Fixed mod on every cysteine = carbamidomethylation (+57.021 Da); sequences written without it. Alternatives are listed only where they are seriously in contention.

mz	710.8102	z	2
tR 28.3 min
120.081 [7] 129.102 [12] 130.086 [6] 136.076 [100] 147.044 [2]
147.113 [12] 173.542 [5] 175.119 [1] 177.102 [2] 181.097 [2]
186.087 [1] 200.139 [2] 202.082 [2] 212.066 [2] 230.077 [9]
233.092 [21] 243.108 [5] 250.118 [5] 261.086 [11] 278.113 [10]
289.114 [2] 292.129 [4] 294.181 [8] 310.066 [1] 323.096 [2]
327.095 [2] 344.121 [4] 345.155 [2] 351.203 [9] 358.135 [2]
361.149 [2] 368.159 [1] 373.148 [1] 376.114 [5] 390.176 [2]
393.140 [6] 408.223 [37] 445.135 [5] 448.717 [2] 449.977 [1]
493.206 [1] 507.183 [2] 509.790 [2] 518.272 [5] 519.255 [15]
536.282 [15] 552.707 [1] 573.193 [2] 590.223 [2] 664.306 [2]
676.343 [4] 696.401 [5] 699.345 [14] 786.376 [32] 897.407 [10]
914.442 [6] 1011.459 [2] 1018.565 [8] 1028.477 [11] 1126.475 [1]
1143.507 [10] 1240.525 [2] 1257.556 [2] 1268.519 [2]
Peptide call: YNDNQSYQGGFK - 99%
Formula: C62H85N17O22
Monoisotopic mass: 1419.6055 Da
Precursor mass error: +0.2 ppm
Cleavages seen: 11 of 11
Neutral mass: 1419.606 Da
Residues the ladder does not order: none
Identified fragments: 136.076 -> imm. Y; 408.223 -> y4; 786.376 -> y7; 536.282 -> y5; 519.255 -> y5-17; 699.345 -> y6; 147.113 -> y1; 129.102 -> y1-18; 261.086 -> b2-17; 1028.477 -> y9; 278.113 -> b2; 897.407 -> y8-17; 1143.507 -> y10; 351.203 -> y3; 230.077 -> internal ND; 294.181 -> y2; 120.081 -> imm. F; 393.140 -> b3; 914.442 -> y8; 130.086 -> y1-17; 376.114 -> b3-17; 243.108 -> internal NQ; 250.118 -> a2; 344.121 -> internal NDN; 292.129 -> internal YQ; 1011.459 -> y9-17; 507.183 -> b4; 1240.525 -> y11-17; 390.176 -> internal QGGF; 202.082 -> internal ND-28; 448.717 -> y8-18^2; 1257.556 -> y11; 358.135 -> internal DNQ; 1126.475 -> y10-17; 186.087 -> internal QG; 493.206 -> internal NQSY

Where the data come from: Digestion protease: trypsin. Spectrometer: Orbitrap Fusion.